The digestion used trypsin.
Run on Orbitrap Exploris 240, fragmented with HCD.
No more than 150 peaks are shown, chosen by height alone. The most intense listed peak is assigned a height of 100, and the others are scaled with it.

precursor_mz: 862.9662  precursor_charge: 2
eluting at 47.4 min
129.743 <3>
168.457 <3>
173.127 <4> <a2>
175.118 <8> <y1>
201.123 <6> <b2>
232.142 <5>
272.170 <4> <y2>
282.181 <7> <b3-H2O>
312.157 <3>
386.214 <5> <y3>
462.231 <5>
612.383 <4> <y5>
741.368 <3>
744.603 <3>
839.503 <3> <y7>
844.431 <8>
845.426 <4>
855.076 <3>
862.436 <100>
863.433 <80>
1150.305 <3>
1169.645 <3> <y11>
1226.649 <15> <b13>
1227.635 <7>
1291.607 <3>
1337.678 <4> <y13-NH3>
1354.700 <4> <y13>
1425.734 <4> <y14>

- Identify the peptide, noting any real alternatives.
  VTVAQGGGSENLLINPR
Match confidence: near certain, 99%

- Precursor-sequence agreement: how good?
  With a calculated m/z of 862.9681, the error comes to -2.2 ppm.

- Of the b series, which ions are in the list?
  b2 and b13.